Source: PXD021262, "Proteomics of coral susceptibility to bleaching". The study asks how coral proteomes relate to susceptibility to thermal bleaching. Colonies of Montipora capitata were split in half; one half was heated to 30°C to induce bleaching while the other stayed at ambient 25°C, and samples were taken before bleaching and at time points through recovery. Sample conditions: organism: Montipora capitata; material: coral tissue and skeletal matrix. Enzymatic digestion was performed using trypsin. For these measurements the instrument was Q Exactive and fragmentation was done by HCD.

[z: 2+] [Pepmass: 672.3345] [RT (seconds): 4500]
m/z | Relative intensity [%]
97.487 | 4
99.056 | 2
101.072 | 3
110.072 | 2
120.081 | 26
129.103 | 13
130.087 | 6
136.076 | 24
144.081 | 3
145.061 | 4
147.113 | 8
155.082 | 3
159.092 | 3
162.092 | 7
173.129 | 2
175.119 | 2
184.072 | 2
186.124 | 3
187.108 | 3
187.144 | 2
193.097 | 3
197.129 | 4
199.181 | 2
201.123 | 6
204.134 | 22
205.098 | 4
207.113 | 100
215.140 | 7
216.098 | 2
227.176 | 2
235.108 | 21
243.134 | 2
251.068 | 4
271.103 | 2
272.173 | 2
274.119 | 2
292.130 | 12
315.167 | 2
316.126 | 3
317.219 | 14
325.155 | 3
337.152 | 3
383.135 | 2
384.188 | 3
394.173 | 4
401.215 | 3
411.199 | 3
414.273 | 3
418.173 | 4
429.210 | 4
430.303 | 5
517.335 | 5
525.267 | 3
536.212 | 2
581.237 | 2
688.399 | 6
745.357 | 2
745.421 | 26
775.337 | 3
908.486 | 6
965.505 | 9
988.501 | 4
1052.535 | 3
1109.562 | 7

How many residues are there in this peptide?
14 residues in total.

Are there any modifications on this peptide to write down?
Modifications to report: none.

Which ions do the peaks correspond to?
ion	m/z
y1	147.113
y2	204.134
y3	317.219
y4	430.303
y5	517.335
y7	688.399
y8	745.421
y9	908.486
y10	965.505
y11	1052.535
y12	1109.562
b2	235.108
b3	292.130
y1-H2O	129.103
y1-NH3	130.087
y2-H2O	186.124
y2-NH3	187.108
b3-H2O	274.119
b5-H2O	418.173
b6-H2O	581.237
a2	207.113
GS internal	145.061
SL-CO internal	173.129
LL-CO internal	199.181
SL internal	201.123
FG internal	205.098
LL internal	227.176
NSL internal	315.167
GGNS internal	316.126
imm F	120.081
imm Y	136.076

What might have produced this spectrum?
SFGSGYGGNSLLGK, 0.99

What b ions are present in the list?
b2 and b3.

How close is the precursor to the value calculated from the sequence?
The calculated m/z equals 672.3331; accordingly, the error equals +2.0 ppm.